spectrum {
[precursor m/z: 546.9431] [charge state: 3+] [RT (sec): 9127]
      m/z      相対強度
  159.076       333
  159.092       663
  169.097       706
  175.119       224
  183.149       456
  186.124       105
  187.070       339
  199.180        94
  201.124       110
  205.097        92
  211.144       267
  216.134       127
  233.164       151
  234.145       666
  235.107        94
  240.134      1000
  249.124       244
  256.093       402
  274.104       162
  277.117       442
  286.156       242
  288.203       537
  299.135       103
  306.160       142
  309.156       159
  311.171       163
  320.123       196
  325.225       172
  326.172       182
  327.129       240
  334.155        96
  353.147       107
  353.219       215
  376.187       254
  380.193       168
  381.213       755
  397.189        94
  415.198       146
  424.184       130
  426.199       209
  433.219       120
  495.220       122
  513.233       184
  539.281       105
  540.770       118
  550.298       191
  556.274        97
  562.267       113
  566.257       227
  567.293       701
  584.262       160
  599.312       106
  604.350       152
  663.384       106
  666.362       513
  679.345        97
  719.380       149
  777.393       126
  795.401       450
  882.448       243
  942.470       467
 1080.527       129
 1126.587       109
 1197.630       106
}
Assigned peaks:
- 234.145: y2
- 381.213: y3
- 567.293: y4
- 666.362: y5
- 795.401: y6
- 942.470: y7
- 1126.587: y9
- 1197.630: y10
- 599.312: y10 2+
- 187.070: b2
- 274.104: b3
- 513.233: b6
- 584.262: b7
- 216.134: y2-H2O
- 777.393: y6-H2O
- 256.093: b3-H2O
- 327.129: b4-H2O
- 424.184: b5-H2O
- 495.220: b6-H2O
- 566.257: b7-H2O
- 679.345: b8-H2O
- 159.076: a2
- 556.274: a7
- 169.097: internal AP
- 235.107: internal FS
- 240.134: internal APA
- 249.124: internal FE-CO
- 277.117: internal FE
- 286.156: internal VW
- 306.160: internal WF-CO
- 311.171: internal APAA
- 334.155: internal WF
- 353.219: internal PAAL
- 376.187: internal FEV
- 397.189: internal EVW-H2O
- 415.198: internal EVW
- 433.219: internal VWF
- 562.267: internal FEVW
- 159.092: W immonium
First choice: ADSAPAALFEVWFSK
Assignment confidence: 99%
PTMs: none; Matched intensity: 71%; Cleavages seen: 11 of 14; Protein: Penicillin amidase (Peptidase S45) (Rmet_5635, Q1LBI2); Position in protein: 607-621; Precursor neutral mass: 1637.807 Da; Residues the ladder does not order: A1-D2, A4-P5, S14-K15

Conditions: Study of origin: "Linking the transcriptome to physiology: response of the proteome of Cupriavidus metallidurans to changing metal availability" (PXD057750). The biological material was derived from Cupriavidus metallidurans CH34. Proteolysis was carried out with trypsin. Tandem mass spectra were obtained on Orbitrap Exploris 480 by means of HCD fragmentation.